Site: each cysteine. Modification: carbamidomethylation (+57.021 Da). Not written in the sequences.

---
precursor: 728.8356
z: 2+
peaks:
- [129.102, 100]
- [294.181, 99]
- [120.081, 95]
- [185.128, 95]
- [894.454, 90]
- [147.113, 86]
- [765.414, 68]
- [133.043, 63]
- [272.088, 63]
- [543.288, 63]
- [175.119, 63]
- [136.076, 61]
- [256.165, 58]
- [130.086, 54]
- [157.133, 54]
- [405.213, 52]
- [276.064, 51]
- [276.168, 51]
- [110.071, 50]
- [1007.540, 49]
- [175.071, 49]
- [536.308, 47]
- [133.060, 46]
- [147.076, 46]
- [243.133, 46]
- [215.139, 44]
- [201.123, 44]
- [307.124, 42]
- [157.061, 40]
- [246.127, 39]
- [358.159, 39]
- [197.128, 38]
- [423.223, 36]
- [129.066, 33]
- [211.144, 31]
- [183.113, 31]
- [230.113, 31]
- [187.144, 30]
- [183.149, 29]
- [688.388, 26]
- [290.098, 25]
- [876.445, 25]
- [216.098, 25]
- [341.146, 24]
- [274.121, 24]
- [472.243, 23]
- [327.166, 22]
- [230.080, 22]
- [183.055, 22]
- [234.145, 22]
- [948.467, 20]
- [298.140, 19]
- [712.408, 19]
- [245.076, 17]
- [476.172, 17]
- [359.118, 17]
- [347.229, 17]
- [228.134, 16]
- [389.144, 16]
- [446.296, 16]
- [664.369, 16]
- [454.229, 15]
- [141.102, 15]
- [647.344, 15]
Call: SSDCLETQLEFK (0.99)
Modifications: only the fixed ones | Elemental formula: C61H97N15O24S | Error: +1.0 ppm | Share of listed intensity explained: 46% | Bonds covered: 10 of 11 | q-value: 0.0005 | Source protein: GPI transamidase component PIG-T (LOC126911522, A0A2H1VA38) | Precursor neutral mass: 1455.657 Da
Fragment matches:
immonium F	120.08
y1-H2O	129.10
y1-NH3	130.09
immonium C(cam)	133.04
a2	147.08
y1	147.11
b2-H2O	157.06
b2	175.07
b3-H2O	272.09
y2-H2O	276.17
b3	290.10
y2	294.18
y3-H2O	405.21
y3	423.22
internal LETQ	472.24
y4	536.31
y5-NH3	647.34
y5	664.37
y6	765.41
y7-H2O	876.45
y7	894.45
y8	1007.54

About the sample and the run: Organisms in this study: Spodoptera frugiperda and Trichoplusia ni. Sample details: strain: Sf21; material: cells; extract: tryptic peptides, high pH reversed-phase prefractionated; method: MaxQuant Andromeda peak list, HCD FTMS. Proteolysis: trypsin. Note that fragments of known charge are reported as if singly charged.